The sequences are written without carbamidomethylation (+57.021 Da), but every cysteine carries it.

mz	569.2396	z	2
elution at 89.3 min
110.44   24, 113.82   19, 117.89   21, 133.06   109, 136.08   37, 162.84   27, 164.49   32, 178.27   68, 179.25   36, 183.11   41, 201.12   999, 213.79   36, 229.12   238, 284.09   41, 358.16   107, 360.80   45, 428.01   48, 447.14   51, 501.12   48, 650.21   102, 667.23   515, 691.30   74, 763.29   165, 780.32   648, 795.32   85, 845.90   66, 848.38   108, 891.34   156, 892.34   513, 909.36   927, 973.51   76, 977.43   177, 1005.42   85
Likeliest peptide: DLELGYYEN and a sodium ion in place of a proton (+21.982 Da), position not fixed by the fragments (90%)
Source protein: Probable malate:quinone oxidoreductase 2 (mqo2, P65424); Protein's organism: Staphylococcus aureus; Measured neutral mass: 1136.465 Da
Ions assigned: y1 = 133.06, y2 = 284.09, y3 = 447.14, y5 = 667.23, y6 = 780.32, y7 = 909.36, b2 = 229.12, b3 = 358.16, b8 = 1005.42, y5-NH3 = 650.21, y6-NH3 = 763.29, y7-H2O = 891.34, y7-NH3 = 892.34, a2 = 201.12, a8 = 977.43, imm Y = 136.08

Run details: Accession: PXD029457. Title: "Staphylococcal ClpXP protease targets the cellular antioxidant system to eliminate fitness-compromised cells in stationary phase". Sample species: Staphylococcus aureus. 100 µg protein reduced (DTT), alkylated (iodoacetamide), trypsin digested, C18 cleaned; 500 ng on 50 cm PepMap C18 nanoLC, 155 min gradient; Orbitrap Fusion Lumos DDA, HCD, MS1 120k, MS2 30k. The sample was digested using trypsin. Instrument: Orbitrap Fusion Lumos.